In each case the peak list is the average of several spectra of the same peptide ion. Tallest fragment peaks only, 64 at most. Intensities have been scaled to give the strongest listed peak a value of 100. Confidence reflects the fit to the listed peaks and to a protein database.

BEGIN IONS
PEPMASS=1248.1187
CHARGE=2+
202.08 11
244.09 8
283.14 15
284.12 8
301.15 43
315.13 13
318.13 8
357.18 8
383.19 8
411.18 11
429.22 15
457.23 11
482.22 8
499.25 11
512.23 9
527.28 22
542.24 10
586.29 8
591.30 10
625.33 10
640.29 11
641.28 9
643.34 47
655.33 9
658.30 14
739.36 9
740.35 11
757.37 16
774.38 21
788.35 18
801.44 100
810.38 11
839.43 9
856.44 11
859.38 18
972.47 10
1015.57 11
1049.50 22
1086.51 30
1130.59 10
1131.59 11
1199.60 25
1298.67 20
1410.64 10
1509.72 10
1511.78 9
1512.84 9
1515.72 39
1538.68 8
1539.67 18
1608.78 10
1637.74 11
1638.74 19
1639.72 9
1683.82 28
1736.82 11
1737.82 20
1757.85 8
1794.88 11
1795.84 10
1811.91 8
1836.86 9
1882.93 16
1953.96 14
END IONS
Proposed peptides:
1. LN[Deamidated]EALAAQGDNVVINLASDEYFK - probable
Molecular formula: C110H171N27O39
Theoretical neutral mass: 2494.2227 Da
Share of listed intensity explained: 23%
Cleavages seen: 12 of 22
Protein: DNA-binding and peroxide stress resistance protein YaaA (yaaA, P0A8I3)
Organism: Escherichia coli
What each peak is:
411.18 b4-H2O
586.29 y4
788.35 y6
859.38 y7
972.47 y8
1086.51 y9
1199.60 y10
1298.67 y11
1511.78 y13
1608.78 y14-H2O
1683.82 y15
1811.91 y16
1882.93 y17
1953.96 y18

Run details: Sample from Escherichia coli. Which fragmentation method? HCD.